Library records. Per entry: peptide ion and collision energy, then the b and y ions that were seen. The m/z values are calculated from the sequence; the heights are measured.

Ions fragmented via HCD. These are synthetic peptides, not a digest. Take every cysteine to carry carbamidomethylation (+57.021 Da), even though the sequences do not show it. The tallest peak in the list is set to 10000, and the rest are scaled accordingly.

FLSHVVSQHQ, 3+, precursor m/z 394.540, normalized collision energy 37
147.08 / 4636 (y1)
261.16 / 339 (b2)
284.14 / 10000 (y2)
412.19 / 468 (y3)
417.71 / 877 (y7 2+)
461.23 / 587 (y8 2+)
485.25 / 933 (b4)
499.23 / 2939 (y4)
584.32 / 561 (b5)
598.29 / 3816 (y5)
697.36 / 2739 (y6)

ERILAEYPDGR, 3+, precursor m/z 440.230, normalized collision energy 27
175.12 / 260 (y1)
222.61 / 4856 (y4 2+)
232.14 / 4138 (y2)
286.15 / 201 (b2)
292.18 / 120 (b5 2+)
304.15 / 811 (y5 2+)
347.17 / 1654 (y3)
356.70 / 169 (b6 2+)
399.24 / 351 (b3)
444.22 / 9961 (y4)
512.32 / 1078 (b4)
583.36 / 2214 (b5)
607.28 / 1597 (y5)
712.40 / 10000 (b6)
736.33 / 398 (y6)
807.36 / 134 (y7)
875.46 / 1611 (b7)

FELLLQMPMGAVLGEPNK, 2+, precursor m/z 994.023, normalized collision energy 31
261.16 / 778 (y2)
277.12 / 7144 (b2)
358.21 / 4229 (y3)
390.20 / 8364 (b3)
503.29 / 2024 (b4)
544.27 / 2471 (y5)
616.37 / 750 (b5)
657.36 / 2030 (y6)
744.43 / 579 (b6)
756.43 / 1030 (y7)
875.47 / 558 (b7)
884.48 / 1227 (y9)
1015.52 / 446 (y10)
1112.58 / 10000 (y11)
1243.62 / 3955 (y12)
1371.68 / 1622 (y13)
1484.76 / 1295 (y14)

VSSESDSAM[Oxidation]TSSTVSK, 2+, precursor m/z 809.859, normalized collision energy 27
187.11 / 2583 (b2)
234.14 / 6963 (y2)
403.18 / 2859 (b4)
521.29 / 3833 (y5)
605.24 / 2791 (b6)
608.33 / 4102 (y6)
673.29 / 2646 (y13 2+)
709.37 / 5073 (y7)
716.81 / 4043 (y14 2+)
760.33 / 3240 (y15 2+)
856.41 / 5439 (y8)
927.45 / 6396 (y9)
1014.48 / 5845 (y10)
1129.50 / 6045 (y11)
1216.54 / 10000 (y12)

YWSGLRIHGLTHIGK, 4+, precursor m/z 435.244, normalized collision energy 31
147.11 / 1721 (y1)
204.13 / 5645 (y2)
227.64 / 435 (y4 2+)
278.17 / 404 (y5 2+)
317.22 / 2820 (y3)
350.15 / 1584 (b2)
363.22 / 590 (y7 2+)
415.59 / 105 (y11 3+)
431.75 / 739 (y8 2+)
434.60 / 1093 (y12 3+)
454.28 / 1241 (y4)
463.61 / 10000 (y13 3+)
488.29 / 249 (y9 2+)
525.64 / 745 (y14 3+)
535.78 / 119 (b9 2+)
555.32 / 2018 (y5)
566.34 / 410 (y10 2+)
622.88 / 567 (y11 2+)
651.39 / 3113 (y12 2+)
668.41 / 546 (y6)
694.91 / 4885 (y13 2+)
725.43 / 2598 (y7)
862.49 / 238 (y8)